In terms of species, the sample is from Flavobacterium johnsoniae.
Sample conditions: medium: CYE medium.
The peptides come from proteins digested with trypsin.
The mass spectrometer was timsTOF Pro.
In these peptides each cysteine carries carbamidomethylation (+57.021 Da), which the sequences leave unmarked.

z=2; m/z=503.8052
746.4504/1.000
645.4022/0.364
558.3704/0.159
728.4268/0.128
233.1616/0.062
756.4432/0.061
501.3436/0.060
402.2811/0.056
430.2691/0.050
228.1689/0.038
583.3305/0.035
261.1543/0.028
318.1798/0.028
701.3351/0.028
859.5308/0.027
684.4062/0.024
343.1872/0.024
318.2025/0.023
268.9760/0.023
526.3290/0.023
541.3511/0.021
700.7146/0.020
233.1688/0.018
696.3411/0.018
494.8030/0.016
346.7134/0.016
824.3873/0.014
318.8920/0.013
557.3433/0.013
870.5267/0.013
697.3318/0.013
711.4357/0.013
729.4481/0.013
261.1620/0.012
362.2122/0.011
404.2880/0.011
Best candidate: FITSGVVKR (99%)
Modified residues: none
Elemental formula: C46H79N13O12
Theoretical neutral mass: 1005.5971 Da
Error: -1.3 ppm
Matched intensity: 76%
Backbone bonds with an ion: 6 of 8
Source protein: Large ribosomal subunit protein bL9 (rplI, A5FE75)
Residues: 112-120
Measured neutral mass: 1005.596 Da
Marked peaks:
402.2811 → y3
501.3436 → y4
558.3704 → y5
645.4022 → y6
746.4504 → y7
859.5308 → y8
430.2691 → y8(2+)
261.1620 → b2
362.2122 → b3
541.3511 → y5-NH3
233.1616 → a2
494.8030 → precursor-H2O(2+)
228.1689 → internal-VK